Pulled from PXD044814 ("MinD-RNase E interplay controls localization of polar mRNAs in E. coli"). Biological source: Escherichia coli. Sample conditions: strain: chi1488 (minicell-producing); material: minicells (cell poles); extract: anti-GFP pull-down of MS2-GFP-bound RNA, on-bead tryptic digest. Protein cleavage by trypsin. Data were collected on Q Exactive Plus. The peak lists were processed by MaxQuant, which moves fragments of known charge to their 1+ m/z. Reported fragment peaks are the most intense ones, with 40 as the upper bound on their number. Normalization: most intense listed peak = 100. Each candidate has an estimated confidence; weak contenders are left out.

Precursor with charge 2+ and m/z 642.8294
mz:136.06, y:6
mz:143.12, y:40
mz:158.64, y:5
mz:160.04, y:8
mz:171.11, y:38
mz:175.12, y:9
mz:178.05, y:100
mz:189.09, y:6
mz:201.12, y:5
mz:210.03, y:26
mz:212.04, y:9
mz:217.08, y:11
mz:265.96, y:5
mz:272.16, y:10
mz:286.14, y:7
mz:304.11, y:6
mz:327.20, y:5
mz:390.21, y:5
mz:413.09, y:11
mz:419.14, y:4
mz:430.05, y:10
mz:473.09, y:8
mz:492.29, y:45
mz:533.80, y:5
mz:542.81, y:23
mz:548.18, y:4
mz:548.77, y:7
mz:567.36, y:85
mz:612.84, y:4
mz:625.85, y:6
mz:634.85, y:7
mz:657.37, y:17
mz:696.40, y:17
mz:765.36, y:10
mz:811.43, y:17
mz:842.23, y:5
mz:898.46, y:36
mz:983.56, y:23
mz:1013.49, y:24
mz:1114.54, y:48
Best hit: AVTDSDEPPVVR [0.90]
Mods: none
Elemental formula: C54H89N15O21
Error: +6.6 ppm
Backbone bonds with an ion: 7 of 11
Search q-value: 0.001
From protein: Tryptophan--tRNA ligase (trpS, P67589)
Taxon: Escherichia coli
Ions assigned: y1 (175.12), y5 (567.36), y6 (696.40), y7 (811.43), y8 (898.46), y9 (1013.49), y10 (1114.54), b2 (171.11), b3 (272.16), y10-H2O 2+ (548.77), a2 (143.12), internal TD-CO (189.09), internal VT (201.12), internal TD (217.08), internal TDS (304.11), internal TDSD (419.14)